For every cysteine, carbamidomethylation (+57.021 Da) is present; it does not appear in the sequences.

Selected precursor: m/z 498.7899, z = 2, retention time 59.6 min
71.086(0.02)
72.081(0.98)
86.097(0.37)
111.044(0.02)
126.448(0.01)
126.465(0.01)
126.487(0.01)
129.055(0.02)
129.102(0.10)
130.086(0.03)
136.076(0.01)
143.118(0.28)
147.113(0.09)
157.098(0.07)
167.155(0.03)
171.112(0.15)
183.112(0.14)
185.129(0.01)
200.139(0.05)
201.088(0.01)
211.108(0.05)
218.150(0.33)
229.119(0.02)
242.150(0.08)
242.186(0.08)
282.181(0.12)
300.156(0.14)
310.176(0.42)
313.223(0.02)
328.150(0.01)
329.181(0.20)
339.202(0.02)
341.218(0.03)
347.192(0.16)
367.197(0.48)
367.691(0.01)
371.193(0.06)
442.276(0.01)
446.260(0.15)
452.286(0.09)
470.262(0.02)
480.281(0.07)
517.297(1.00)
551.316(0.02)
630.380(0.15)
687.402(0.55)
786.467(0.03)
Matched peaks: 72.08 [Imm-V] | 86.10 [Imm-L/I] | 129.10 [y1-H2O] | 130.09 [y1-NH3] | 143.12 [GI-CO internal] | 147.11 [y1] | 157.10 [VG internal] | 171.11 [GI internal] | 183.11 [a2] | 185.13 [IA internal] | 200.14 [y2-H2O] | 201.09 [EA internal] | 211.11 [b2] | 218.15 [y2] | 229.12 [VE internal] | 242.15 [GIA internal] | 282.18 [a3] | 300.16 [AVE internal] | 310.18 [b3] | 329.18 [y3-H2O] | 339.20 [a4] | 341.22 [VGIA internal] | 347.19 [y3] | 367.20 [b4] | 371.19 [AVEA internal] | 446.26 [y4] | 452.29 [a5] | 480.28 [b5] | 517.30 [y5] | 551.32 [b6] | 630.38 [y6] | 687.40 [y7] | 786.47 [y8]
Call: [-17.0265]-QVVGIAVEAK
Confidence: confident
PTMs: cyclisation to pyroglutamate on the N-terminus
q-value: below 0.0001
From protein: 26S proteasome regulatory subunit RPN2 (SMACR_08623, A0A8S8ZDR2)
Protein positions: 217-226
Organism: Sordaria macrospora
Neutral mass: 995.565 Da
Residues the ladder does not order: Q1-V2

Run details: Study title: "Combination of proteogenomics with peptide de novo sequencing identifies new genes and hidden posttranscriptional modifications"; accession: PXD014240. In terms of species, the sample is from Sordaria macrospora. Recorded for this sample: strain: R19027 (wild type); genotype: wild type; genome: PRJNA391581; material: mycelium; time: 7 days; medium: BMM liquid medium; method: trypsin digestion, pH 8. Proteins were proteolysed with trypsin.